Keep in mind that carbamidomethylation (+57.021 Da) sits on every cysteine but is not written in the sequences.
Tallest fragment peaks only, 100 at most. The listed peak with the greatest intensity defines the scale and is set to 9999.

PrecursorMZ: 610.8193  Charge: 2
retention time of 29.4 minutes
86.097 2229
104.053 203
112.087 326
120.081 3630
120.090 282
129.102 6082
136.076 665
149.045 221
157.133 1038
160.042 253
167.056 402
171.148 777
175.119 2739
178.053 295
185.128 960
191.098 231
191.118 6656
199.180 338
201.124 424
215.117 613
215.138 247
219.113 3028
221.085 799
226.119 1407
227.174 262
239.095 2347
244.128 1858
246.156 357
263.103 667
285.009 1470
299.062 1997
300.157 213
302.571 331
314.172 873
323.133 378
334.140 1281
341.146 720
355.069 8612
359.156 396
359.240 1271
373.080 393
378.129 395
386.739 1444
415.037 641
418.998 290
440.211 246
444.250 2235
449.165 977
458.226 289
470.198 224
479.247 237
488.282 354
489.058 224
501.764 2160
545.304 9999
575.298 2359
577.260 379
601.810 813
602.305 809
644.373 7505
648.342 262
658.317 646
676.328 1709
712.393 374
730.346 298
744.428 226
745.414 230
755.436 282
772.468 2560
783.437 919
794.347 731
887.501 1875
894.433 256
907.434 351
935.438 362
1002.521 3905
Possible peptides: {"AFDDKVGEIAR": "99%"}
Modifications: none | Chemical formula: C53H85N15O18 | Mass error: +3.6 ppm | Cleavages seen: 10 of 10 | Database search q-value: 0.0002
Peak identities: [(86.097, "Imm-L/I"), (112.087, "Imm-R-NH3"), (120.081, "Imm-F"), (157.133, "internal IA-CO"), (175.119, "y1"), (185.128, "internal IA"), (191.118, "a2"), (219.113, "b2"), (244.128, "internal DK"), (246.156, "y2"), (263.103, "internal FD"), (300.157, "internal GEI"), (314.172, "internal EIA"), (334.140, "b3"), (359.156, "internal DDK"), (359.240, "y3"), (378.129, "internal FDD"), (386.739, "y7²⁺"), (444.250, "y8²⁺"), (449.165, "b4"), (458.226, "internal DDKV"), (488.282, "y4"), (501.764, "y9²⁺"), (545.304, "y5"), (575.298, "y10²⁺"), (577.260, "b5"), (601.810, "precursor-H2O²⁺"), (602.305, "precursor-NH3²⁺"), (644.373, "y6"), (658.317, "b6-H2O"), (676.328, "b6"), (755.436, "y7-NH3"), (772.468, "y7"), (887.501, "y8"), (1002.521, "y9")]

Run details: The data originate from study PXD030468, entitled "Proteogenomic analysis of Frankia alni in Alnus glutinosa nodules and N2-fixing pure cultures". The sample derives from Frankia alni. Conditions of this sample: strain: ACN14a. Digestion protease: trypsin. These spectra were measured on Q Exactive HF.